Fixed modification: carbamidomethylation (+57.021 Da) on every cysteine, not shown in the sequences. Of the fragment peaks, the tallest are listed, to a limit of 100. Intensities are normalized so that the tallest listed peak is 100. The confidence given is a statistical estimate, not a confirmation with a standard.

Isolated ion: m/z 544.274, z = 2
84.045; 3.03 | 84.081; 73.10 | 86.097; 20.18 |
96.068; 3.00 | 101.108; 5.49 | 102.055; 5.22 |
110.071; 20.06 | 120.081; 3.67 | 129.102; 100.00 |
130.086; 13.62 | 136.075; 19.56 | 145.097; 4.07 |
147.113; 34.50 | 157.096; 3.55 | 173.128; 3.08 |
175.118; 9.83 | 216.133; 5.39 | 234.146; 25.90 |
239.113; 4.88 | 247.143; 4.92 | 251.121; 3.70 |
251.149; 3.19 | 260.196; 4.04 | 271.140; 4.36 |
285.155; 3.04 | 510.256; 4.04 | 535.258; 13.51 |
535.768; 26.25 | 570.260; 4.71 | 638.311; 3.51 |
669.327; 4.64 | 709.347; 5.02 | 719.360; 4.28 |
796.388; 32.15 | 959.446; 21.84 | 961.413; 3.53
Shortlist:
1. KYSAQFESK | high
PTMs: none; Monoisotopic mass: 1086.5346 Da; Matched intensity: 76%; Bonds covered: 7 of 8; Protein's organism: Nasonia vitripennis; Measured neutral mass: 1086.533 Da; Order not fixed by the main ion series: F6-E7
Annotated peaks: 147.113 is y1, 234.146 is y2, 510.256 is y4, 638.311 is y5, 709.347 is y6, 796.388 is y7, 959.446 is y8, 129.102 is y1-H2O, 130.086 is y1-NH3, 216.133 is y2-H2O, 101.108 is a1, 535.768 is prec-NH3^2+, 84.045 is imm(E-H2O), 84.081 is imm(K-NH3), 102.055 is imm(E), 120.081 is imm(F), 136.075 is imm(Y)

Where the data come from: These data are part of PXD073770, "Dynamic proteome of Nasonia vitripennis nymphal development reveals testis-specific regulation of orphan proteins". Sample species: Nasonia vitripennis. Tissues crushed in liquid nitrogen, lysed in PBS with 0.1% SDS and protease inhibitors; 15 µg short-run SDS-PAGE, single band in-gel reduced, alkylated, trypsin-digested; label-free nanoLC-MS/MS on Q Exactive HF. The protease used was trypsin. Spectra were acquired on Q Exactive HF.